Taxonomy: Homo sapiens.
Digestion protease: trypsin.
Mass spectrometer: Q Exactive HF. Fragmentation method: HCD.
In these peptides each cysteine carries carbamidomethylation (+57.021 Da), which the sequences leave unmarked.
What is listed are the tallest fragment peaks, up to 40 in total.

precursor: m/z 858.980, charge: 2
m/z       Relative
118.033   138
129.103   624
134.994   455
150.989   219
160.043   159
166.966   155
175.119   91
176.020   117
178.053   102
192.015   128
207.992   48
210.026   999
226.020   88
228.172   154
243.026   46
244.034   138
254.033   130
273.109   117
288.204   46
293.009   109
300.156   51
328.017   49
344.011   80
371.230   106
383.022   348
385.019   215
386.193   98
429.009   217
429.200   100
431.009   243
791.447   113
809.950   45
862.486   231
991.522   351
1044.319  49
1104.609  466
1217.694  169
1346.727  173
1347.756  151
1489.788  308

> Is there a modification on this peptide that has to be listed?
Yes: methylation on E3.

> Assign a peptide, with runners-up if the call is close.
{"VKE(+14.02)EIIEAFVQELR": "probable, 90%"}

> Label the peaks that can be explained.
y(9) = 1104.609, y(8) = 991.522, y(12) = 1489.788, y(7) = 862.486, y(11) = 1346.727, y(10) = 1217.694, b(2) = 228.172, y(6) = 791.447, b(3) = 371.230, int. E(+14.02)EI = 386.193, y(1) = 175.119, y(2) = 288.204

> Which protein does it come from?
Vasodilator-stimulated phosphoprotein (VASP, P50552), residues 362 to 375.

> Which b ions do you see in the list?
b2 and b3.

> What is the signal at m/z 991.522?
m/z 991.522, ion y(8), the last 8 residues (EAFVQELR), charge 1+.